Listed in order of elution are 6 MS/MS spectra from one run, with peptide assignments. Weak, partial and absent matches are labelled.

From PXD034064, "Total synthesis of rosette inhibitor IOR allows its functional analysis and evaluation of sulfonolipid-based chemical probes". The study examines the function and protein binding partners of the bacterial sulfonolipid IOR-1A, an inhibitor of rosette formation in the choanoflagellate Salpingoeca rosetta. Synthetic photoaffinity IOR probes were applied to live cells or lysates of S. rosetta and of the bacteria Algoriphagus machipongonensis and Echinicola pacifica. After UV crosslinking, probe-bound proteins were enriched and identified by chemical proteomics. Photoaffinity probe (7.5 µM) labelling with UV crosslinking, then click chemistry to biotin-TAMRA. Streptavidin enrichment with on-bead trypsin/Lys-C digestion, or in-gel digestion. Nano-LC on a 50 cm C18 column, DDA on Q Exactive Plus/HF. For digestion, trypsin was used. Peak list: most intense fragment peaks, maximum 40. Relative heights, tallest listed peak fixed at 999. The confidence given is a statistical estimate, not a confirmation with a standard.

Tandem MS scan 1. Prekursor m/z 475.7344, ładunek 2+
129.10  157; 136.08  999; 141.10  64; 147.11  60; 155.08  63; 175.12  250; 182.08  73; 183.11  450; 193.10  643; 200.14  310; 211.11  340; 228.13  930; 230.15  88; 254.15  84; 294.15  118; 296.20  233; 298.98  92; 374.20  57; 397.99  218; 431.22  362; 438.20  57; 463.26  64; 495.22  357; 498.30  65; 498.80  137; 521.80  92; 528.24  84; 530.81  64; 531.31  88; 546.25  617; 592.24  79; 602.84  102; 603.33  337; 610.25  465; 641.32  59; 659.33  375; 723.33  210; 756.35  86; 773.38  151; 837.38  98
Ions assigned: 147.11 [y1+]; 294.15 [y2+]; 438.20 [y4+]; 495.22 [y5+]; 610.25 [y6+]; 723.33 [y7+]; 837.38 [y8+]; 228.13 [b2+]; 129.10 [y1-H2O+]; 230.15 [y2-CH4SO+]; 374.20 [y4-CH4SO+]; 431.22 [y5-CH4SO+]; 546.25 [y6-CH4SO+]; 592.24 [y6-H2O+]; 659.33 [y7-CH4SO+]; 773.38 [y8-CH4SO+]; 211.11 [b2-NH3+]; 200.14 [a2+]
What it could be:
  LNIN[+0.9840]GGSM[+15.9949]K [firm]
Protein match: Fascin (PTSG_05707, F2UAZ6)
Stretches of unproven order: G6-S7

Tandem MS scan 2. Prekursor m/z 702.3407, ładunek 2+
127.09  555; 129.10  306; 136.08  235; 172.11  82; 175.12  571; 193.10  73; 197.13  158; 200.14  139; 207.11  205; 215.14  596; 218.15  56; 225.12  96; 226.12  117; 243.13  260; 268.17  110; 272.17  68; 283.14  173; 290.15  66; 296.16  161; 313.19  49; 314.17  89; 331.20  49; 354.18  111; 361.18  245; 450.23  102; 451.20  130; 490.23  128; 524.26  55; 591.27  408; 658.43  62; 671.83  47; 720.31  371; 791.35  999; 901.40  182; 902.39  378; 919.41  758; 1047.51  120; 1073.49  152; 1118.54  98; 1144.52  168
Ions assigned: 175.12 [y1+]; 290.15 [y2+]; 361.18 [y3+]; 490.23 [y4+]; 591.27 [y5+]; 720.31 [y6+]; 791.35 [y7+]; 919.41 [y8+]; 243.13 [b2+]; 314.17 [b3+]; 901.40 [y8-H2O+]; 902.39 [y8-NH3+]; 451.20 [y8-H2O++]; 1073.49 [y9-NH3+]; 1144.52 [y10-NH3+]; 225.12 [b2-H2O+]; 296.16 [b3-H2O+]; 215.14 [a2+]
What it could be:
  ELAK[+43.0058]QAETEADR [good]
Protein match: ATP-dependent RNA helicase (PTSG_11491, F2UTM1)
Stretches of unproven order: E1-L2

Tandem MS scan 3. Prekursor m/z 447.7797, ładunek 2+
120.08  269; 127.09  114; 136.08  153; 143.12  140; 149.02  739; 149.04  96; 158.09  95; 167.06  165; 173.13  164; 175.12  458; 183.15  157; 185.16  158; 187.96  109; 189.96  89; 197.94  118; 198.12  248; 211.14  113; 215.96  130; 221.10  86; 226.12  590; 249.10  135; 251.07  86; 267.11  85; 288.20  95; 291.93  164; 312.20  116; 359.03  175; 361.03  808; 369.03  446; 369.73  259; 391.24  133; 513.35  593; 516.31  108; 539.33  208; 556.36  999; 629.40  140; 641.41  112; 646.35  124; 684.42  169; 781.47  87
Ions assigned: 175.12 [y1+]; 288.20 [y2+]; 556.36 [y4+]; 684.42 [y5+]; 781.47 [y6+]; 391.24 [y6++]; 211.14 [b2+]; 158.09 [y1-NH3+]; 539.33 [y4-NH3+]; 183.15 [a2+]
What it could be:
  LPQPK[+43.0058]LR [good]
Protein match: RCR-type E3 ubiquitin transferase (PTSG_11546, F2TVK2)
Stretches of unproven order: P4-K5

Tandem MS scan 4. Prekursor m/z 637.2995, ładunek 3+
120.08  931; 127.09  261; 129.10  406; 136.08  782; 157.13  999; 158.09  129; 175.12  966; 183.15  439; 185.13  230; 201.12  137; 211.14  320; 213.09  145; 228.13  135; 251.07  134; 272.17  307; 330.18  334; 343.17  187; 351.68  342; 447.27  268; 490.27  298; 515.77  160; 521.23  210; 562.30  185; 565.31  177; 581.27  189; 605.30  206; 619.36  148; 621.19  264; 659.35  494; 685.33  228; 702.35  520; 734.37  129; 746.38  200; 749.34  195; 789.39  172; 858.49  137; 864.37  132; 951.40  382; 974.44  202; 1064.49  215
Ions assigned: 175.12 [y1+]; 490.27 [y4+]; 605.30 [y5+]; 702.35 [y6+]; 351.68 [y6++]; 789.39 [y7+]; 185.13 [b2+]; 974.44 [b9+]; 158.09 [y1-NH3+]; 685.33 [y6-NH3+]; 343.17 [y6-NH3++]; 157.13 [a2+]; 213.09 [internal-PD]; 120.08 [imm F]; 136.08 [imm Y]
What it could be:
  AIDM[+15.9949]IHGGYFSPDSK[+43.0058]GR [tentative]

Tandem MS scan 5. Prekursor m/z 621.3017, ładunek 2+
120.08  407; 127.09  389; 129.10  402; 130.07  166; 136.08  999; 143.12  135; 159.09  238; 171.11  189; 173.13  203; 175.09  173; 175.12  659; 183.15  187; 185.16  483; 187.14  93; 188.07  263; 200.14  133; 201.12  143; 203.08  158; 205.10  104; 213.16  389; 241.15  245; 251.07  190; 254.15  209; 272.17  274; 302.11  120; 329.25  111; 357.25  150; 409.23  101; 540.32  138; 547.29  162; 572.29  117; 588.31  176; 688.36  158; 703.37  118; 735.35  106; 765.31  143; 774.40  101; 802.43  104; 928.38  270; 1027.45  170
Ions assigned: 175.12 [y1+]; 547.29 [y5+]; 765.31 [y7+]; 928.38 [y8+]; 1027.45 [y9+]; 213.16 [b2+]; 185.16 [a2+]; 136.08 [imm Y]
What it could be:
  VLVYCDEGVSR at M+2 [tentative]

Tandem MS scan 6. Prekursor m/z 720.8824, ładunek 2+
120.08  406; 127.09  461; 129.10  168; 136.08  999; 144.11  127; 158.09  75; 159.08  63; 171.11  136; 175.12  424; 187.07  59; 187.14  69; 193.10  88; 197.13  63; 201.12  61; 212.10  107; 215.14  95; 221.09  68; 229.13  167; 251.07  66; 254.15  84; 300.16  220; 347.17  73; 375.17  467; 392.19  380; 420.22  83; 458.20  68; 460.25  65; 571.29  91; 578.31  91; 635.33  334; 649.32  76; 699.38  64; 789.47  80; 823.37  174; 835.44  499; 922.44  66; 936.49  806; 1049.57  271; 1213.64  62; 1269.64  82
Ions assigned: 175.12 [y1+]; 578.31 [y6+]; 635.33 [y7+]; 835.44 [y9+]; 936.49 [y10+]; 1049.57 [y11+]; 229.13 [b2+]; 392.19 [b3+]; 158.09 [y1-NH3+]; 212.10 [b2-NH3+]; 375.17 [b3-NH3+]; 144.11 [a1+]; 187.14 [internal-LT-CO]; 193.10 [internal-GY-CO]; 197.13 [internal-LT-H2O]; 201.12 [internal-IS]; 215.14 [internal-LT]; 221.09 [internal-GY]; 347.17 [internal-GAFA]; 120.08 [imm F]; 136.08 [imm Y]
What it could be:
  K[+43.0058]GYLTISGGGAFAR [good]
Protein match: dynamin GTPase (PTSG_06130, F2UC13)
Stretches of unproven order: K1-G2, I6-S7, G9-A13